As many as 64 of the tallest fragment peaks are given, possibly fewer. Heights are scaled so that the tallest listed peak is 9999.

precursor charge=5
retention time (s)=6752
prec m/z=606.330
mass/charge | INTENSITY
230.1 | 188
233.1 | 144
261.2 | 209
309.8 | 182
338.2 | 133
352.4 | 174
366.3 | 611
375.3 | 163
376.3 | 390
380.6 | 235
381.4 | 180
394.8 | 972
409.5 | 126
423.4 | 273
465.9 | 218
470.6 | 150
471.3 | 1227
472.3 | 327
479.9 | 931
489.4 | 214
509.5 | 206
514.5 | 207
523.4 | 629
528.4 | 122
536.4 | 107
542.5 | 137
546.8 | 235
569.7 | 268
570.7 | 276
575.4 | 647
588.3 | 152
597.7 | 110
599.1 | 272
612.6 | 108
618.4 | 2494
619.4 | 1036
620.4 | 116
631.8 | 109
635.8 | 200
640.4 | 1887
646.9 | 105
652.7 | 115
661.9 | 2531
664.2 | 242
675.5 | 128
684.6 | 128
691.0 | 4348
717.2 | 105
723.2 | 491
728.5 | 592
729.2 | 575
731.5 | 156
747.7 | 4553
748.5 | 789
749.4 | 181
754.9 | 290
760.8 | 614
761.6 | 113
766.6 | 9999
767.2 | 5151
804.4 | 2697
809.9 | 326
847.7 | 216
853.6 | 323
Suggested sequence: K(+229.16)LFIGGLSFETTDDSLREHFEK(+229.16)
Estimated probability: 0.90
Modified residues: a TMT 6/10/11-plex tag on K1 and a TMT 6/10/11-plex tag on K22; Matched intensity: 60%; Bond coverage: 8 of 21; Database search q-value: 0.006; Species: Homo sapiens; Order not shown by the fragments: K1-L2, F9-E21
Assignments: b4^2 366.3 | y1 376.3 | b5^2 394.8 | b6^2 423.4 | b2 471.3 | b2 M+1 472.3 | b7^2 479.9 | b8^2 523.4 | b3 618.4 | b3 M+1 619.4 | y15^3 691.0 | y17^3 747.7 | y18^3 766.6 | y19^3 804.4

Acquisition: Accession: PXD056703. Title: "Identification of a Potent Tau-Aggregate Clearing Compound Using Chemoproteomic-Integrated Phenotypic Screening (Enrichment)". Material from Homo sapiens was analysed. Sample details: strain: SH-SY5Y; material: cell lysate; extract: streptavidin enrichment of probe-labelled proteins. Proteolysis: trypsin. For these measurements the instrument was Orbitrap Fusion Lumos and fragmentation was done by CID. The fragment scans are low resolution (about ±0.5 m/z).